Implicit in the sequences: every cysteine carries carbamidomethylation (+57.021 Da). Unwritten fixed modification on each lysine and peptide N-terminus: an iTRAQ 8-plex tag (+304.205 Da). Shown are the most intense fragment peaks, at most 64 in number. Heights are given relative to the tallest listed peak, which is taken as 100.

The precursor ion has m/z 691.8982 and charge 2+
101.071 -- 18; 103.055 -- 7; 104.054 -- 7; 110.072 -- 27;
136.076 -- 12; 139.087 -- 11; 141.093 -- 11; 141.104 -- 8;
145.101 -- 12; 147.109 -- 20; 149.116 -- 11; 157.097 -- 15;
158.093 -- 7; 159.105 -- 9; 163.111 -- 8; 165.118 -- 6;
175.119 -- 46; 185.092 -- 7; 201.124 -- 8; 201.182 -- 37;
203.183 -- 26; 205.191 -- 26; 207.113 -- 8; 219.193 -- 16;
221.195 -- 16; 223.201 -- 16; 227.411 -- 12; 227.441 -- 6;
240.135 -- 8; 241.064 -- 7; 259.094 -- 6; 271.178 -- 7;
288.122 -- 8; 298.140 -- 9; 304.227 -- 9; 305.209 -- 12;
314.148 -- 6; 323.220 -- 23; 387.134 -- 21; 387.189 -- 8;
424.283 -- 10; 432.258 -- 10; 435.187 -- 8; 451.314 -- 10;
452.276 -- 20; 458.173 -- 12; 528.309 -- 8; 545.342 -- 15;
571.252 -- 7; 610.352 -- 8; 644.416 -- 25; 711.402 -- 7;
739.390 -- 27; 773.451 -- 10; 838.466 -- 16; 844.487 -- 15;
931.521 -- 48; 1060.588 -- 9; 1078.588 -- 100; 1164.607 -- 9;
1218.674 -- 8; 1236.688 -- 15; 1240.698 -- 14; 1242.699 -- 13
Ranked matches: {"FSAEVLGSLR": "near certain"}
Formula: C55[13C]7H103N16[15N]O18
Theoretical neutral mass: 1381.7872 Da
Share of listed intensity explained: 30%
Precursor neutral mass: 1381.782 Da
Annotation: 175.119 y(1) | 432.258 y(4) | 545.342 y(5) | 644.416 y(6) | 773.451 y(7) | 844.487 y(8) | 931.521 y(9) | 452.276 b(1) | 610.352 b(3) | 739.390 b(4) | 838.466 b(5) | 158.093 y(1)-NH3 | 271.178 y(2)-NH3 | 528.309 y(5)-NH3 | 424.283 a(1) | 711.402 a(4) | 387.189 int SAEV

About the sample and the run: The origin of the sample is Capra hircus. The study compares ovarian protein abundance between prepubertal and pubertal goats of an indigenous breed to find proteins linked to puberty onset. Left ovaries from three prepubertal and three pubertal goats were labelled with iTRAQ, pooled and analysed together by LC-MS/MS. Conditions of this sample: strain: Anhui white goat; material: ovary; itraq mix: prepubertal and pubertal ovaries. Proteolysis was carried out with trypsin. The instrument used was Q Exactive HF.